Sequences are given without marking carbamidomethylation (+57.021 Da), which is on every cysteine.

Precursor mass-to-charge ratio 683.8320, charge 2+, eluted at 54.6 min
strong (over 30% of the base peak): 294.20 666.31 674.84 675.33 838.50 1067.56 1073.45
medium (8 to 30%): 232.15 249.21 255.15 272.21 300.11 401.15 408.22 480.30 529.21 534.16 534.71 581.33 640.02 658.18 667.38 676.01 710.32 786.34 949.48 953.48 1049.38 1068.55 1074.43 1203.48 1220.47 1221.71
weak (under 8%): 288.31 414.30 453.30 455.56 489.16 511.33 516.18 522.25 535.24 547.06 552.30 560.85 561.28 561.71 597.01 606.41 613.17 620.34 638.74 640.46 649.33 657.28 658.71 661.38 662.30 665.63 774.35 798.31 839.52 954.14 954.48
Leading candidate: WLNDKETGEFK (confidence 0.99)
PTMs: none; Theoretical neutral mass: 1365.6565 Da; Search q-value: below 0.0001; Neutral mass: 1365.649 Da; Order not fixed by the main ion series: W1-L2, G8-E9
Peak labels:
272.21: a2+
294.20: y2+
300.11: b2+
414.30: b3+
480.30: y4+
511.33: b4-H2O+
529.21: b4+
534.16: y9++
581.33: y5+
657.28: b5+
674.84: precursor-H2O++
710.32: y6+
786.34: b6+
838.50: y7+
839.52: y7+ iso1
953.48: y8+
1067.56: y9+
1068.55: y9+ iso1
1073.45: b9+
1074.43: b9+ iso1
1203.48: b10-NH3+
1220.47: b10+

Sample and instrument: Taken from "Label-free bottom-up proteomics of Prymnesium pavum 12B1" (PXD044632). Sample: Prymnesium parvum. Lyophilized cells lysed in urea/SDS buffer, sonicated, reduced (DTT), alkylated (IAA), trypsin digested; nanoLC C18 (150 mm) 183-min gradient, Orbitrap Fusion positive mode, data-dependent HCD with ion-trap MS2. Sample conditions: strain: 12B1; material: lyophilized cell pellet; extract: tryptic peptides (urea/SDS lysate). Digestion: trypsin. Instrument: Orbitrap Fusion (fragmentation by CID). Low-resolution MS/MS; allow 0.5 m/z on fragment masses.